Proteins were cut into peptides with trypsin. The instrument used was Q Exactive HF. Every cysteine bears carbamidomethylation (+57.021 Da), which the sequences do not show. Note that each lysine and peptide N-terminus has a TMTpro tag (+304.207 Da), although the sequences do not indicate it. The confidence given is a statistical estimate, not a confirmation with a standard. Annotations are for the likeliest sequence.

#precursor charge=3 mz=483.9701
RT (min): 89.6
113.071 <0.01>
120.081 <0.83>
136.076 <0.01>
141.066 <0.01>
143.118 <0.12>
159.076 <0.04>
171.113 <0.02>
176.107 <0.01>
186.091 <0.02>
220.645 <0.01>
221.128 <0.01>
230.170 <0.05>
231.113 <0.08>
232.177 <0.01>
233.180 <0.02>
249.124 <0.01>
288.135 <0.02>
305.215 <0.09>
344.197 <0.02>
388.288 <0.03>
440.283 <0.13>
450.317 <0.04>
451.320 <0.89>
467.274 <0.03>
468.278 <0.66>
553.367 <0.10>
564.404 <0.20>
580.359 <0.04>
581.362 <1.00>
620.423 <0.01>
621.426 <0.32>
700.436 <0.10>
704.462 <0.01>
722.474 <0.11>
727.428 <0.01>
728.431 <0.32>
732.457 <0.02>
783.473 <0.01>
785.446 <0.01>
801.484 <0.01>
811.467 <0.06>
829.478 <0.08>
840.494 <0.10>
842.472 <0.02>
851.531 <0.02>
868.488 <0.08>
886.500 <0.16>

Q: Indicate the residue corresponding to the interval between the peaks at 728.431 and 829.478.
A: A gap of 101.047 fits threonine (T), residue mass 101.048.

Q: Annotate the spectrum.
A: imm(F) (120.081), imm(Y) (136.076), int(TG-H2O) (141.066), int(GL-CO) (143.118), int(TG) (159.076), int(GL) (171.113), int(FT-CO) (221.128), int(FT-H2O) (231.113), int(FT) (249.124), whole tag (305.215), a1 (440.283), y1 (451.320), b1 (468.278), a2 (553.367), y2 (564.404), b2 (581.362), y3 (621.426), a3 (700.436), y4-H2O (704.462), y4 (722.474), b3 (728.431), a4 (801.484), b4-H2O (811.467), b4 (829.478), y5-H2O (851.531), b5-H2O (868.488), b5 (886.500)

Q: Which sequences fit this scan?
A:
1. YLFTGLK 99%

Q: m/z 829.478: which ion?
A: What appears at m/z 829.478 is b4, namely the first 4 residues (YLFT), charge 1+.

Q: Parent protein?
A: Ubiquitin carboxyl-terminal hydrolase (Usp14, Q5U2N2), residues 285 to 291.

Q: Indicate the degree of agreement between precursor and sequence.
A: Calculated m/z 483.9702 implies an error of -0.2 ppm.

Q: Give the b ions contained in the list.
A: b1, b2, b3, b4 and b5.